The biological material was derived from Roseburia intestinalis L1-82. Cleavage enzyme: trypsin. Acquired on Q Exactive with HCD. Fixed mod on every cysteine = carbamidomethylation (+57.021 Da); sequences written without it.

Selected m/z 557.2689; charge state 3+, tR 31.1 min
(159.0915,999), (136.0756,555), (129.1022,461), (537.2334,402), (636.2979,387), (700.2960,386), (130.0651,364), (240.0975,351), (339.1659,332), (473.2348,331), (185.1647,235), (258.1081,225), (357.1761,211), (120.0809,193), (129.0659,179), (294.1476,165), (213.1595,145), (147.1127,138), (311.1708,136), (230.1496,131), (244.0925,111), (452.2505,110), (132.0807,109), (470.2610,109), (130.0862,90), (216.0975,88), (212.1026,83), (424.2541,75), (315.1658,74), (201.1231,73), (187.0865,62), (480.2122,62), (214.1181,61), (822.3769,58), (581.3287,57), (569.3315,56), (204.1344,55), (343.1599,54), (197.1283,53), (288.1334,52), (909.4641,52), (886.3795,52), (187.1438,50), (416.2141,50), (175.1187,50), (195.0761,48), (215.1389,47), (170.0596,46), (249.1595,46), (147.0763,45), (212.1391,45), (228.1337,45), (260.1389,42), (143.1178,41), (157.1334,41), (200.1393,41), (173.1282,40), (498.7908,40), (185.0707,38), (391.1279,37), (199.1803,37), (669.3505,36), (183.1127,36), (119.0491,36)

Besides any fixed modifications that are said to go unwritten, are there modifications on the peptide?
Yes. On the peptide: oxidation on M13.

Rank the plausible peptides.
1) EQVIVNTWYGGEM(+15.99)K - confident, 99%

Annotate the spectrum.
y1-H2O 129.1022, y1-NH3 130.0862, immonium Y 136.0756, y1 147.1127, immonium W 159.0915, int. VI-CO 185.1647, int. QV-CO 200.1393, int. VI 213.1595, int. VN 214.1181, int. NT 216.0975, int. QV 228.1337, y2-CH4SO 230.1496, b2-H2O 240.0975, int. GGE 244.0925, b2 258.1081, int. TW-CO 260.1389, int. TW 288.1334, y2 294.1476, int. VNT 315.1658, b3-H2O 339.1659, b3 357.1761, int. GGEM(+15.99) 391.1279, y4-CH4SO 416.2141, b4-H2O 452.2505, b4 470.2610, y5-CH4SO 473.2348, y4 480.2122, y5 537.2334, b5 569.3315, y6-CH4SO 636.2979, y6 700.2960, y7-CH4SO 822.3769, y7 886.3795